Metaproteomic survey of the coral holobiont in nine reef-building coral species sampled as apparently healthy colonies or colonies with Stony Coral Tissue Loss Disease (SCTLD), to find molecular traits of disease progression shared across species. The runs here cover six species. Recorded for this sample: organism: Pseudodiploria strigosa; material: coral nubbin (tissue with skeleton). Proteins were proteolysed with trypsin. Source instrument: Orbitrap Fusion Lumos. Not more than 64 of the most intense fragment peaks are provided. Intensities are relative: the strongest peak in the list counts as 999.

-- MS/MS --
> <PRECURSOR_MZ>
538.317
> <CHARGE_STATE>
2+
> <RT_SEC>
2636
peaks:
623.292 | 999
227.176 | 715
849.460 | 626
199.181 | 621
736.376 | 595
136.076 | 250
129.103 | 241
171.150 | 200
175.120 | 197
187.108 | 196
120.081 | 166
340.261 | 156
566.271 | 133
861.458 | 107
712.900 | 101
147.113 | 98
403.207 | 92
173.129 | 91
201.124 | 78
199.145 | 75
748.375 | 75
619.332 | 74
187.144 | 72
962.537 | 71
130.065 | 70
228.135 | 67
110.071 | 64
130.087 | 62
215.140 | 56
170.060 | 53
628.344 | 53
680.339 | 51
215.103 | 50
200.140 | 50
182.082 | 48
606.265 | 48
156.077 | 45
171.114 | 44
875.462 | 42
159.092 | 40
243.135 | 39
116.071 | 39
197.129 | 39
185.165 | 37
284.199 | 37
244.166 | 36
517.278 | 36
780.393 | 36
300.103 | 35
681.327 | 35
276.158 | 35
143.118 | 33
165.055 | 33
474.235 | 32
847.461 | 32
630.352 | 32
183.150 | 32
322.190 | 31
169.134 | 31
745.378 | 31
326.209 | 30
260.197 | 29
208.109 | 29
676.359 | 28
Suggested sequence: LLLIGYGGNR
Confidence: very strong
Formula: C49H82N14O13; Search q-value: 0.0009; Observed mass: 1074.619 Da; Order taken from the database: G7-N9
Interpreted peaks:
- y6, 623.292
- b2, 227.176
- y8, 849.460
- a2, 199.181
- y7, 736.376
- imm. Y, 136.076
- y1, 175.120
- b3, 340.261
- y5, 566.271
- y4, 403.207
- y9, 962.537
- y6-NH3, 606.265
- internal IG, 171.114
- internal LIG, 284.199
- internal IG-CO, 143.118